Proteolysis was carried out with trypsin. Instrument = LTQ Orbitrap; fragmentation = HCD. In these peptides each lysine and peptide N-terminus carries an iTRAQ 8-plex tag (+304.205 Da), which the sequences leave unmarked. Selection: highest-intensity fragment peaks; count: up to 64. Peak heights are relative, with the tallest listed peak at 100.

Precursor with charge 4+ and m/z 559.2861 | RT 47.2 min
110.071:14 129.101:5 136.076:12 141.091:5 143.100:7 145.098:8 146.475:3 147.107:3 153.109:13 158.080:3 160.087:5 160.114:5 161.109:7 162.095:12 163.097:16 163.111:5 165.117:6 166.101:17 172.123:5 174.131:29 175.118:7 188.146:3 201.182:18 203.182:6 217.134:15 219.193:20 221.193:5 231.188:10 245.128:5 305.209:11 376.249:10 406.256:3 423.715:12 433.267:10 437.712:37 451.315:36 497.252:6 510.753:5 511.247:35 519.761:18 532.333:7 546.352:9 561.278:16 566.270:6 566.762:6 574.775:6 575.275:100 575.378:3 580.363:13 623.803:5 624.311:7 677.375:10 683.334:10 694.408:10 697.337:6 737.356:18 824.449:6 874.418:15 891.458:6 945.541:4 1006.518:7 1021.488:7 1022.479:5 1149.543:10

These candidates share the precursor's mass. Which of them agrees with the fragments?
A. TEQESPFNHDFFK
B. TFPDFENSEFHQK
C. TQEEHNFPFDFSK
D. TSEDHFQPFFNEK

D, TSEDHFQPFFNEK.

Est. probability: 99%
Fragment matches: {"451.32": "y1", "580.36": "y2", "694.41": "y3", "406.26": "b1", "737.36": "b4", "874.42": "b5", "437.71": "b5++", "1021.49": "b6", "511.25": "b6++", "1149.54": "b7", "575.28": "b7++", "623.80": "b8++", "697.34": "b9++", "677.38": "y3-NH3", "824.45": "y4-NH3", "566.27": "b7-H2O++", "566.76": "b7-NH3++", "217.13": "int. PF-CO", "245.13": "int. PF", "110.07": "immonium H", "305.21": "intact tag"}